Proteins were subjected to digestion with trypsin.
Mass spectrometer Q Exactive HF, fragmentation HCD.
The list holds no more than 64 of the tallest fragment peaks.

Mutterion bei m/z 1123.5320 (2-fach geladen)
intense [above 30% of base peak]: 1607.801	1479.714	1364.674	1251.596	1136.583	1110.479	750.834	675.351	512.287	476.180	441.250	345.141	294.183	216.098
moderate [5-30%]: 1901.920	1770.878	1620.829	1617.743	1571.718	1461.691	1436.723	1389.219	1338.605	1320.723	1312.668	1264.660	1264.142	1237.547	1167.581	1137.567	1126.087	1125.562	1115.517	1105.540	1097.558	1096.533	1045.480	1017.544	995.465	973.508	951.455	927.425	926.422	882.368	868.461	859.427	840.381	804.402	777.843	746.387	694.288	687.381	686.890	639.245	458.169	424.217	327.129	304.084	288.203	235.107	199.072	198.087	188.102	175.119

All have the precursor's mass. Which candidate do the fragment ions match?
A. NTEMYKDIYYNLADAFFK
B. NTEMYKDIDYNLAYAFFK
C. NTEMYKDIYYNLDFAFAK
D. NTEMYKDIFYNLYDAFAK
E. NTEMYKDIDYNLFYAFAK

B fits best. The number of matched b and y ions is 17 for A, 25 for B, 14 for C, 14 for D and 20 for E.

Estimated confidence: 0.99
Peak identities: 216.098: b2, 1479.714: y12, 1251.596: y10, 441.250: y3, 1607.801: y13, 345.141: b3, 675.351: y5, 294.183: y2, 512.287: y4, 476.180: b4, 1136.583: y9, 1364.674: y11, 750.834: b12++, 1110.479: b9, 746.387: y6, 882.368: b7, 694.288: b11++, 995.465: b8, 1770.878: y14, 1901.920: y15, 327.129: b3-H2O, 973.508: y8, 199.072: b2-NH3, 1571.718: b13, 188.102: a2, 458.169: b4-H2O, 424.217: y3-NH3, 951.455: y15++, 804.402: y13++, 1461.691: y12-H2O, 235.107: internal-AY, 639.245: b5, 198.087: b2-H2O, 777.843: b13-NH3++